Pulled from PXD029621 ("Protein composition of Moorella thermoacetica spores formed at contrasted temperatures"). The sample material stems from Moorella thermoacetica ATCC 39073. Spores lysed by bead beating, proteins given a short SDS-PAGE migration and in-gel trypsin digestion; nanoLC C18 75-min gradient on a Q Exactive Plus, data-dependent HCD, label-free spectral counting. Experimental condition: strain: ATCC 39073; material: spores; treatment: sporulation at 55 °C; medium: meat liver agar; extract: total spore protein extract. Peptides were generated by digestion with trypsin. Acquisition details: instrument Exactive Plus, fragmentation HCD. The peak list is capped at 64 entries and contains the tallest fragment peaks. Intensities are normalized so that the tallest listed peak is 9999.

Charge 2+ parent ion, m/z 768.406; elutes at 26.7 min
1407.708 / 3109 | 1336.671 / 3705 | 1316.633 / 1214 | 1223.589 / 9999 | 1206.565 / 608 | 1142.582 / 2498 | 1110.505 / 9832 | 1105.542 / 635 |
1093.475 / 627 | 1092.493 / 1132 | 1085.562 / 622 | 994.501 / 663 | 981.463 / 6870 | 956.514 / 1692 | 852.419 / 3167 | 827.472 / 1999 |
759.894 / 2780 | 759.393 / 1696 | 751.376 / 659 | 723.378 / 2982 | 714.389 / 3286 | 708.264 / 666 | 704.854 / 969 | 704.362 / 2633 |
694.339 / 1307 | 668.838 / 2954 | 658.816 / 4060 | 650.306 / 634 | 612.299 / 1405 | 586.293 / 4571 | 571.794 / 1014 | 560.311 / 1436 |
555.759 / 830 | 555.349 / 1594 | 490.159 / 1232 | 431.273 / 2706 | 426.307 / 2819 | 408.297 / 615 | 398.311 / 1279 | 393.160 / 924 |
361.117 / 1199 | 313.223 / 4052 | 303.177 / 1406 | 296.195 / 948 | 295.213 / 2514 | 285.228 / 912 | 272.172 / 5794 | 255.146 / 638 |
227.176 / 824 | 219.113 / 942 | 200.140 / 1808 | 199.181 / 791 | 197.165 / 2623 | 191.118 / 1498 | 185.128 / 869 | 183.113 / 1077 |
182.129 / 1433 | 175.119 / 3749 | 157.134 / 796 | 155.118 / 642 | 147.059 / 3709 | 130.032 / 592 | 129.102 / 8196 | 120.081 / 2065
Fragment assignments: 175.119 y1 +R | 303.177 y2 +Q | 431.273 y3 +K | 560.311 y4 +E | 723.378 y5 +Y | 852.419 y6 +E | 981.463 y7 +E | 1110.505 y8 +E | 555.759 y8++ | 1223.589 y9 +L | 612.299 y9++ | 1336.671 y10 +I | 668.838 y10++ | 1407.708 y11 +A | 704.362 y11++ | 200.140 b2 +KA | 313.223 b3 +I | 426.307 b4 +L | 555.349 b5 +E | 1105.542 b9 | 1092.493 y8-H2O | 1093.475 y8-NH3 | 1206.565 y9-NH3 | 182.129 b2-H2O | 183.113 b2-NH3 | 295.213 b3-H2O | 296.195 b3-NH3 | 408.297 b4-H2O | 285.228 a3 | 398.311 a4 | 759.393 precursor-H2O++ | 759.894 precursor-NH3++ | 157.134 internal AI-CO | 185.128 internal AI | 199.181 internal IL-CO | 227.176 internal IL
Peptide call: KAILEEEYEKQR
P(correct): 99%
Modified residues: none; Elemental formula: C67H110N18O23; Share of listed intensity explained: 61%; Order taken from the database: none